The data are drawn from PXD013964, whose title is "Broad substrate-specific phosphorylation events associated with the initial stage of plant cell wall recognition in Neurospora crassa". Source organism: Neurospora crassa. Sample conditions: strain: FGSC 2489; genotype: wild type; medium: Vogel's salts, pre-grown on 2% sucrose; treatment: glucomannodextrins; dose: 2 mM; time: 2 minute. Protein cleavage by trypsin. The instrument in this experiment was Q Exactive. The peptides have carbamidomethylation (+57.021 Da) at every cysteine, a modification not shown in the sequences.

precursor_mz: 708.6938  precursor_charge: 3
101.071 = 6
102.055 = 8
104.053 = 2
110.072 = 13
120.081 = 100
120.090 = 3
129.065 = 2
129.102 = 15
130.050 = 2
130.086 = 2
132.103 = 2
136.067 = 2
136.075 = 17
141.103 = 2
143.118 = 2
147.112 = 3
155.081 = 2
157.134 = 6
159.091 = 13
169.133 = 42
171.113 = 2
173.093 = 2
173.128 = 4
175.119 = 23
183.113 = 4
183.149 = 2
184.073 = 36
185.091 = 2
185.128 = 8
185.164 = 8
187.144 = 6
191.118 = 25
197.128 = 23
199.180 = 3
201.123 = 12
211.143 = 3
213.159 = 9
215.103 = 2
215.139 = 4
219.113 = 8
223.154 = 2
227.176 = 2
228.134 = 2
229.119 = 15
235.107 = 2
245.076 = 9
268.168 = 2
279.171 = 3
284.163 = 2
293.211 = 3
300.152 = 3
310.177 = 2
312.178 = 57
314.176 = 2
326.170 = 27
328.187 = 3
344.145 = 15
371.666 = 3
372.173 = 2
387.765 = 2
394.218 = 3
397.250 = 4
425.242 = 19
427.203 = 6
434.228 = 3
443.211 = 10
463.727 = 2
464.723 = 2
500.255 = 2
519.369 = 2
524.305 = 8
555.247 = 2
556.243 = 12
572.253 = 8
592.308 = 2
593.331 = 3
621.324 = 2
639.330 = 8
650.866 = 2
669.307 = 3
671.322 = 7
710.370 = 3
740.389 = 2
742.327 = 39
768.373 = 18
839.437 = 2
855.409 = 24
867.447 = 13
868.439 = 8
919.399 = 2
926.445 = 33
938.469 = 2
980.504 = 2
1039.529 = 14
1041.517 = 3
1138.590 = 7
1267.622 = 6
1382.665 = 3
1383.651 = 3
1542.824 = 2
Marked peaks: y1 at 175.119; y2 at 312.178; y3 at 427.203; y4 at 556.243; y5 at 742.327; y5(2+) at 371.666; y6 at 855.409; y7 at 926.445; y7(2+) at 463.727; y8 at 1039.529; y9 at 1138.590; y10 at 1267.622; y11 at 1382.665; b2 at 219.113; y17-NH3(2+) at 980.504; b8-H2O at 839.437; a2 at 191.118; internal IA-CO at 157.134; internal PV-CO at 169.133; internal IA at 185.128; internal VI-CO at 185.164; internal PV at 197.128; internal VE-CO at 201.123; internal VI at 213.159; internal VD at 215.103; internal VE at 229.119; internal DE at 245.076; internal VEV-H2O at 310.177; internal PVE at 326.170; internal VEV at 328.187; internal VDE at 344.145; internal EVVD at 443.211; internal PVEVV at 524.305; internal PVEVVD at 639.330; immonium E at 102.055; immonium H at 110.072; immonium F at 120.081; immonium W at 159.091
Putative peptide: FAPVEVVDEVIALWEDHR (prob. 0.99)
Calculated mass: 2123.0688 Da
Cleavages seen: 12 of 17
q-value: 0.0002
Precursor neutral mass: 2123.060 Da
Order not fixed by the main ion series: F1-A2, P3-V7